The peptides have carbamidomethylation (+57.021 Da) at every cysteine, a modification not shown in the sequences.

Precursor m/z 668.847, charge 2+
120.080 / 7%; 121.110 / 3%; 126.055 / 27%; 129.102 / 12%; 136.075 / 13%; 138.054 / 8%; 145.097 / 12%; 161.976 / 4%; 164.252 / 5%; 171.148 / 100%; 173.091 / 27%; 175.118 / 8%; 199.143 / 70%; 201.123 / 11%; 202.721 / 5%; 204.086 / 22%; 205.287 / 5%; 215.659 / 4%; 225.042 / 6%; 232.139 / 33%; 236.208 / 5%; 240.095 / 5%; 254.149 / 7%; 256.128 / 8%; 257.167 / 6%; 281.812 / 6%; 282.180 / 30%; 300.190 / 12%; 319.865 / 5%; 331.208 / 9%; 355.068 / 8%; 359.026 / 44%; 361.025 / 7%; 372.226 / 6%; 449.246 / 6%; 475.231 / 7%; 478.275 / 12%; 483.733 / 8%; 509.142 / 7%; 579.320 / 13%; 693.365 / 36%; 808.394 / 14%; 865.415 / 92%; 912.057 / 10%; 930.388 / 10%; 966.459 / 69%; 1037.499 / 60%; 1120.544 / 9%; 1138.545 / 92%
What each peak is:
175.118: y1
232.139: y2
331.208: y3
478.275: y4
579.320: y5
693.365: y6
808.394: y7
865.415: y8
966.459: y9
483.733: y9 2+
1037.499: y10
1138.545: y11
199.143: b2
300.190: b3
1120.544: y11-H2O
282.180: b3-H2O
171.148: a2
145.097: int TA-CO
173.091: int TA
201.123: int VT
120.080: imm(F)
Ranking:
1. VVTATGDNTFVGR (confident)
Mods: none
Chemical formula: C57H93N17O20
Theoretical neutral mass: 1335.6783 Da
Bonds covered: 11 of 12
Observed mass: 1335.679 Da
Order taken from the database: none

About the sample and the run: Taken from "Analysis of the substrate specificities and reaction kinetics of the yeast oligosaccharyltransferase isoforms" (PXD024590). Material from Saccharomyces cerevisiae was analysed. Conditions of this sample: strain: BY4742 derivative; material: purified oligosaccharyltransferase complex; genotype: OST3 complex only (ost6 deletion, OST3 overexpression, OST4-1D4 tag); extract: tryptic peptides, EndoH deglycosylated. Digest: trypsin. Measured on Q Exactive (HCD).